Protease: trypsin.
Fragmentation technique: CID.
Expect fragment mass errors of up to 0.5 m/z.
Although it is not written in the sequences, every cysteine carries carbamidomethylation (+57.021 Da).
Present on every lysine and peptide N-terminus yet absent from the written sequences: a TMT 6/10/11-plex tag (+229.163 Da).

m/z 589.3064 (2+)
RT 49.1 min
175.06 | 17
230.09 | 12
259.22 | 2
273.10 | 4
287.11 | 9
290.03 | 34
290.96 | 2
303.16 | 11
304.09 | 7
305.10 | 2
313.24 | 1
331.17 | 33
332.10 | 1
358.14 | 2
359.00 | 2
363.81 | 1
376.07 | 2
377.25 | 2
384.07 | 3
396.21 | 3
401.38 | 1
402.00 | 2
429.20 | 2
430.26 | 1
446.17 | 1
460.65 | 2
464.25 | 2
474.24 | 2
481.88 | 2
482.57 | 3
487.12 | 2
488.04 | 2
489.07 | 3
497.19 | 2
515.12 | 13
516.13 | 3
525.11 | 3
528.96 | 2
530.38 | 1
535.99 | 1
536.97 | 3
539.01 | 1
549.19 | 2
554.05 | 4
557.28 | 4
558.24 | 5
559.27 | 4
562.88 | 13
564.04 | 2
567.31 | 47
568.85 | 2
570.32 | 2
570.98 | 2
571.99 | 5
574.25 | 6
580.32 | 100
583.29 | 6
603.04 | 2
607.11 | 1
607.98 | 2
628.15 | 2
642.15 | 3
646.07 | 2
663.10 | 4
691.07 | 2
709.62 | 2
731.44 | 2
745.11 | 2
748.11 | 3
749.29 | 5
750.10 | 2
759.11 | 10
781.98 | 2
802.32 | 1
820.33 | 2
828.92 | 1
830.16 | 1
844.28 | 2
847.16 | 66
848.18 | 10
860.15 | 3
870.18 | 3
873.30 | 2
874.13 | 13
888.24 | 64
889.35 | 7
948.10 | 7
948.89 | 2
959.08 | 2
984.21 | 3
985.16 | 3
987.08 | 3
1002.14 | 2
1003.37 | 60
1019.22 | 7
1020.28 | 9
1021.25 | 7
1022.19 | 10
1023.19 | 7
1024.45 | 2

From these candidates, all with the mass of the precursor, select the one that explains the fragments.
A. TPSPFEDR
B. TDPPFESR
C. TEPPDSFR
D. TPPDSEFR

Candidate A. b and y ions that find a matching peak: 11 for A, 5 for B, 6 for C and 7 for D.

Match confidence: high
Interpreted peaks: 175.06 (y1), 290.03 (y2), 303.16 (a1), 331.17 (b1), 487.12 (a3), 515.12 (b3), 516.13 (b3 iso1), 549.19 (y4-NH3), 580.32 (prec-H2O(2+)), 646.07 (y5-NH3), 663.10 (y5), 759.11 (b5), 847.16 (y7), 848.18 (y7 iso1), 888.24 (b6), 889.35 (b6 iso1), 1003.37 (b7)